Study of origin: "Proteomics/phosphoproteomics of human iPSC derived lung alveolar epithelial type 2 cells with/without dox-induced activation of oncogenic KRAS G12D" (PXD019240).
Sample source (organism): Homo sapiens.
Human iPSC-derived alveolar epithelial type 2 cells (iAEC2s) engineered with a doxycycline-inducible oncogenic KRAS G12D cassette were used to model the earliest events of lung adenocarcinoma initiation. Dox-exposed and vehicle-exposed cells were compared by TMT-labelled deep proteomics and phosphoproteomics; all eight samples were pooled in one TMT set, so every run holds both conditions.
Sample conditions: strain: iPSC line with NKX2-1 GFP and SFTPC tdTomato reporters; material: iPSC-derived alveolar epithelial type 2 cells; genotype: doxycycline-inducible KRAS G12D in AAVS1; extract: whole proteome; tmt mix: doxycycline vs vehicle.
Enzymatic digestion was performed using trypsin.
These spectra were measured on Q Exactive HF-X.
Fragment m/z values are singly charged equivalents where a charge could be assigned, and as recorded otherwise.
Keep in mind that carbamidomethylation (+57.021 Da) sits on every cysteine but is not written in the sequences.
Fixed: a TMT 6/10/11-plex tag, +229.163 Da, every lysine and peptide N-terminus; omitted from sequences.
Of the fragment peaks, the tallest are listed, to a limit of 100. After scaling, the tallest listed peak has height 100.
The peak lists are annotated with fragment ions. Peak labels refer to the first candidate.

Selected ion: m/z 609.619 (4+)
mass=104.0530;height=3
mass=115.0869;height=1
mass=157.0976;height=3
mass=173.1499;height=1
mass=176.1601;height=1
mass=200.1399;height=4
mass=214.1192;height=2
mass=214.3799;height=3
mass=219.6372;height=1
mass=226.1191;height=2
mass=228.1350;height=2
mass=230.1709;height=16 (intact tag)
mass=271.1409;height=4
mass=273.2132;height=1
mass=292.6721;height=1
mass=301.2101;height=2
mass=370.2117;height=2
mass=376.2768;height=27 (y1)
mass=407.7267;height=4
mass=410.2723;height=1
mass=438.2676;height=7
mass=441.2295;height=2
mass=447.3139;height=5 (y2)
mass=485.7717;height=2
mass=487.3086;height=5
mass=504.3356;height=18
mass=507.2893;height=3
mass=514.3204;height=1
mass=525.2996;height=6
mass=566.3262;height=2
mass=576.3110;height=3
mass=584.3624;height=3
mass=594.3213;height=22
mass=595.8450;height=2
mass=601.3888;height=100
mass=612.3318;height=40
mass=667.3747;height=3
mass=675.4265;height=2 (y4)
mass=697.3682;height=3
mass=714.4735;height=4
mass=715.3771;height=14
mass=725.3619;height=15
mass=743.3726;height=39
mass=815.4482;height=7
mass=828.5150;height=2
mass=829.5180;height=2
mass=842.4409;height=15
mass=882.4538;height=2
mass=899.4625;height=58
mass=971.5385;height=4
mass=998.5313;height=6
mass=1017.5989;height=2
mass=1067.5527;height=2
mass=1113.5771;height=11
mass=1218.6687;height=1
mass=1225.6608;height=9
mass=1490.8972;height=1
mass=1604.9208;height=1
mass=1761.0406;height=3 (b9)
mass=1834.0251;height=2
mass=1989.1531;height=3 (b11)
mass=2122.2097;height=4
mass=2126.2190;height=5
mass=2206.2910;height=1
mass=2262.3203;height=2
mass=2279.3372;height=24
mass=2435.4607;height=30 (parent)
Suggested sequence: TEKETIQKDLDAK
Chance of being right: 0.90
Mods: only the fixed ones; Monoisotopic mass: 2434.4454 Da; Share of listed intensity explained: 15%; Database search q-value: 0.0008; Taxon: Homo sapiens